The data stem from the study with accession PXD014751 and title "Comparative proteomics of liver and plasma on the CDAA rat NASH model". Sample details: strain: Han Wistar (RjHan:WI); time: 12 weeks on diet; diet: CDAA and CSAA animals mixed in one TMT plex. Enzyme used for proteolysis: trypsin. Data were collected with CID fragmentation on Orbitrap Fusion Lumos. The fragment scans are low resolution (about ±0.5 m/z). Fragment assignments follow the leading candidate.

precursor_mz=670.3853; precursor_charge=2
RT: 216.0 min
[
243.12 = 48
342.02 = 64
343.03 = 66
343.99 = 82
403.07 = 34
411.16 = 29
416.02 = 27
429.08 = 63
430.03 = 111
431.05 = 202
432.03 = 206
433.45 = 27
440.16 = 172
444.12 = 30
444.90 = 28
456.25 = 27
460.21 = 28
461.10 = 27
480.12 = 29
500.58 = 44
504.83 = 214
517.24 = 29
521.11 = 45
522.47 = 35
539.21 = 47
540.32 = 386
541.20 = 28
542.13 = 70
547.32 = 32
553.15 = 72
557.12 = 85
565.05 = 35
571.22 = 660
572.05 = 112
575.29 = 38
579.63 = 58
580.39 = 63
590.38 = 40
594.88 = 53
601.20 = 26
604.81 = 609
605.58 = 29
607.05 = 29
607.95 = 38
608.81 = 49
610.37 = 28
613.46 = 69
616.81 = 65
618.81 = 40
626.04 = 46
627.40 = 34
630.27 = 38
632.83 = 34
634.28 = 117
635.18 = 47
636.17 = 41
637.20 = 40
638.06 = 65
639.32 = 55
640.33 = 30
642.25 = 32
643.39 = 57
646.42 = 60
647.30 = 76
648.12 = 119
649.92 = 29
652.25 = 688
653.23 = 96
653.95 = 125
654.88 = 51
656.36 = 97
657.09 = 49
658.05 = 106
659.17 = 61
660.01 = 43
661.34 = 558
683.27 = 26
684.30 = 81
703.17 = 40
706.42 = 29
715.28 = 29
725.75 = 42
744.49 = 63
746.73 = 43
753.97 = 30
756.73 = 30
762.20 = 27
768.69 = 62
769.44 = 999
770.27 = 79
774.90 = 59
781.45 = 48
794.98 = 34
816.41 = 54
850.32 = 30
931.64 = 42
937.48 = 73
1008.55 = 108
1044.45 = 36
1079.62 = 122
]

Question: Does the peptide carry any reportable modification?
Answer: Yes, this peptide carries a TMT 6/10/11-plex tag on the N-terminus.

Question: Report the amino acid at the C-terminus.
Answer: Residue: leucine or isoleucine (L/I).

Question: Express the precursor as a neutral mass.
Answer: Multiplying (m/z − 1.00728) by 2 gives a neutral mass of 1338.756 Da.

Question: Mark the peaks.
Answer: {"b5": 769.44, "y6": 571.22, "parent-H2O^2+": 661.34, "b9": 1079.62, "y6 13C": 572.05, "b8": 1008.55, "b4": 656.36, "y7": 684.30, "b5 13C": 770.27, "b7": 937.48, "y2-H2O": 243.12, "y5-H2O": 456.25}

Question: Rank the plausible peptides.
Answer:
* [TMT6plex]-ESPLLPAAAEL: confident